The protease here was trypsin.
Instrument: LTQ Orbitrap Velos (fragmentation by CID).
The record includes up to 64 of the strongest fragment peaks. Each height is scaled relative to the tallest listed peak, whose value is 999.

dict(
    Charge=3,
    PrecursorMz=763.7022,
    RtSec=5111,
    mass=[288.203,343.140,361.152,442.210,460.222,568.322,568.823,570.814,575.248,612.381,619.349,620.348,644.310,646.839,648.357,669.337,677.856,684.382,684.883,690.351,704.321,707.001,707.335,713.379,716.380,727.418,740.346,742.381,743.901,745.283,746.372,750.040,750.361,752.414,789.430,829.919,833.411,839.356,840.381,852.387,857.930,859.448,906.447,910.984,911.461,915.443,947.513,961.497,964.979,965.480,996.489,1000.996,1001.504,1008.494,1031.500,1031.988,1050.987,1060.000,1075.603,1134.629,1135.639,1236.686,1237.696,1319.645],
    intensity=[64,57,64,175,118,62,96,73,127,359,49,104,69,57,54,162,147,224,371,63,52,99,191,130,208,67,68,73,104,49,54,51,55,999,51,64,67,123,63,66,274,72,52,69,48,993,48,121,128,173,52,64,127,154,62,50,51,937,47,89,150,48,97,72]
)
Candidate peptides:
* AVCSVDGMTADVHYLDPGLLGR	99%
Modified residues: none
Error: -3.6 ppm
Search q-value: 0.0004
Stretches of unproven order: A1-V2, G7-T9, H13-L15, P17-R22
Annotated peaks: 343.140 b4-H2O; 361.152 b4; 442.210 b5-H2O; 460.222 b5; 570.814 y10++; 575.248 b6; 612.381 y6; 620.348 y11++; 669.337 y12-NH3++; 677.856 y12++; 707.001 y20+++; 707.335 y20+++ iso1; 713.379 y13++; 727.418 y7; 839.356 b16++; 857.930 y16++; 906.447 y17-H2O++; 915.443 y17++; 964.979 y18++; 965.480 y18++ iso1; 1008.494 y19++; 1050.987 y20-H2O++; 1060.000 y20++